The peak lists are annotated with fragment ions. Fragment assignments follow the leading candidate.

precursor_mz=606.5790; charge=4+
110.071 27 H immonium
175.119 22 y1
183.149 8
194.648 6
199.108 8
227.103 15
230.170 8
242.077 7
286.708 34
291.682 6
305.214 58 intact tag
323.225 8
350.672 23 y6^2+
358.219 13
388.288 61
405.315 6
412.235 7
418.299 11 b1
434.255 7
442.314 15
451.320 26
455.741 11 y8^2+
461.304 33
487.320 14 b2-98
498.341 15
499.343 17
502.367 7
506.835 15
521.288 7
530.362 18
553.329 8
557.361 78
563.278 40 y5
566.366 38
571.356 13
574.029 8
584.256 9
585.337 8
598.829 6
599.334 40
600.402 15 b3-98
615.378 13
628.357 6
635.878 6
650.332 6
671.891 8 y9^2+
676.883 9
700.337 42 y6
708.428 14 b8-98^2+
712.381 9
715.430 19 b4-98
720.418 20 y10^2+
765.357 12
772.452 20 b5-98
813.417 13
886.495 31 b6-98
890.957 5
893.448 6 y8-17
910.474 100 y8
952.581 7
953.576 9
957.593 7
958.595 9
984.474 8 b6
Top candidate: [TMTpro]-LS[Phospho]LDGNPK[TMTpro]PIHGTTER
Confidence: 0.99
Theoretical neutral mass: 2422.2867 Da | Precursor error: +0.1 ppm | Share of listed intensity explained: 42% | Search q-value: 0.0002 | Measured neutral mass: 2422.287 Da

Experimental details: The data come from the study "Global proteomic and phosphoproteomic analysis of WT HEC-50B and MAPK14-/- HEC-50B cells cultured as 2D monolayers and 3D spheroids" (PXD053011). Organism(s): Homo sapiens. Sample details: strain: HEC-50B; material: cells; time: 12 days culture; extract: phosphopeptides (Fe-NTA enrichment); mixed conditions: wild type and MAPK14 knockout, 2D monolayer and 3D spheroid; fraction: 1. Protein digestion was performed with trypsin. MS/MS on Orbitrap Exploris 480, fragmentation by HCD.